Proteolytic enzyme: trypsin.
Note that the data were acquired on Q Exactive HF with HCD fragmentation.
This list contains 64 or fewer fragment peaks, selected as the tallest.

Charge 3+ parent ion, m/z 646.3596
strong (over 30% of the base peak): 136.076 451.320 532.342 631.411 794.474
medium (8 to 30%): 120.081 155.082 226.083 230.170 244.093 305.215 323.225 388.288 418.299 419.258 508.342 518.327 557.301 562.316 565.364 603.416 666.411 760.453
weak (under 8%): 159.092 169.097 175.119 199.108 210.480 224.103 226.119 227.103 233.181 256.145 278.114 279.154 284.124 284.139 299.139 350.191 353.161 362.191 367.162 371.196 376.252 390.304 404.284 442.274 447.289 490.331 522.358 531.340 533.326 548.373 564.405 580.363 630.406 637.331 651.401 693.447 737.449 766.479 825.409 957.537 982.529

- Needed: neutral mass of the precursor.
  From (m/z − 1.00728) × 3 we get 1936.057 Da.

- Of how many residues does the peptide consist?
  Residue count: 12.

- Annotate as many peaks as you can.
  136.076 is Imm-Y | 226.083 is internal-NE-H2O | 244.093 is internal-NE | 278.114 is internal-YN | 305.215 is tag ion | 390.304 is a1 | 418.299 is b1 | 451.320 is y1 | 490.331 is y2-H2O | 508.342 is y2 | 532.342 is b2 | 565.364 is y3 | 603.416 is a3 | 631.411 is b3 | 666.411 is y4 | 737.449 is y5 | 766.479 is a4 | 794.474 is b4 | 957.537 is b5

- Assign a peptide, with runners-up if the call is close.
    [TMTpro]-INVYYNEATGGK[TMTpro] (99%)

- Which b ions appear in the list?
  b1, b2, b3, b4 and b5.

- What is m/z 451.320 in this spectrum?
  For m/z 451.320, the assignment is y1: the last residue (K), charge 1+.